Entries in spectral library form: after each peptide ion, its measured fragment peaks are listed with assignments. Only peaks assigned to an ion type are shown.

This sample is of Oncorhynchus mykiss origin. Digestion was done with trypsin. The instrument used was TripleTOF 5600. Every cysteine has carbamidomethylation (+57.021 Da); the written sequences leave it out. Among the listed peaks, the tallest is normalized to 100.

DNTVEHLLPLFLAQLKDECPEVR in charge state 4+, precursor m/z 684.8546
• mz[211.142]=18 <int. LP>
• mz[230.076]=14 <b2>
• mz[274.186]=46 <y2>
• mz[358.213]=28 <int. PLF>
• mz[500.282]=49 <y4>
• mz[628.801]=21 <y10-NH3(2+)>
• mz[672.832]=53 <y11(2+)>
• mz[696.300]=64 <b6>
• mz[729.370]=28 <y12(2+)>
• mz[789.360]=41 <y6>
• mz[792.339]=21 <b7-NH3>
• mz[802.912]=68 <y13(2+)>
• mz[809.377]=64 <b7>
• mz[894.465]=22 <a8>
• mz[907.978]=57 <y15(2+)>
• mz[922.463]=72 <b8>
• mz[1032.478]=100 <y8>
• mz[1132.595]=53 <b10>
• mz[1145.554]=74 <y9>
• mz[1279.689]=28 <b11>
• mz[1344.677]=46 <y11>
• mz[1717.903]=25 <y14>
Estimated confidence: 99%

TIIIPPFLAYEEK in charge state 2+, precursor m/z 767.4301
• mz[215.139]=33 <b2>
• mz[245.126]=4 <int. PF>
• mz[258.146]=5 <y2-H2O>
• mz[276.151]=3 <y2>
• mz[328.223]=24 <b3>
• mz[387.187]=3 <y3-H2O>
• mz[441.308]=3 <b4>
• mz[547.280]=12 <y9(2+)>
• mz[568.272]=6 <y4>
• mz[592.314]=2 <int. PFLAY>
• mz[639.289]=2 <y5>
• mz[752.381]=4 <y6>
• mz[996.498]=8 <y8>
• mz[1075.559]=3 <y9-H2O>
• mz[1093.551]=100 <y9>
• mz[1206.649]=12 <y10>
• mz[1319.726]=8 <y11>
Estimated confidence: 99%